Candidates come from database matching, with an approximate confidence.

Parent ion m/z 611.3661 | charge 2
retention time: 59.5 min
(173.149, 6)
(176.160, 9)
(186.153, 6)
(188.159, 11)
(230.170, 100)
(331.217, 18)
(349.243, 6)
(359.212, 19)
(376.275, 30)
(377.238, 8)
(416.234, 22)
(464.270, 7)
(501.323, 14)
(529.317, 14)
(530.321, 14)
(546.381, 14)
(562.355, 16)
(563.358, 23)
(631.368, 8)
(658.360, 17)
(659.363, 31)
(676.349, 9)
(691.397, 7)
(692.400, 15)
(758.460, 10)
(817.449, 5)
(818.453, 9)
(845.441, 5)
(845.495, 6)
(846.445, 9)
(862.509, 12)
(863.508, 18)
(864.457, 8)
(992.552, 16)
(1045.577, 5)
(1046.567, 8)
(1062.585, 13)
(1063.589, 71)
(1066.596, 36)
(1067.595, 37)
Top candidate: [TMT6plex]-FSPDGLK[TMT6plex]
Match probability: 90%
Elemental formula: C51[13C]8H94N10[15N]2O15
Matched intensity: 27%
Backbone bonds with an ion: 4 of 6
Annotated peaks:
m/z 230.170: intact tag
m/z 349.243: a(1)
m/z 376.275: y(1)
m/z 377.238: b(1)
m/z 464.270: b(2)
m/z 546.381: y(3)
m/z 676.349: b(4)
m/z 758.460: y(5)
m/z 845.495: y(6)

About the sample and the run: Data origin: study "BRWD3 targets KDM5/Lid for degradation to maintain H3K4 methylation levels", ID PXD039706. In terms of species, the sample is from Drosophila melanogaster. The proteins had been digested by trypsin. Measured on Orbitrap Fusion (HCD).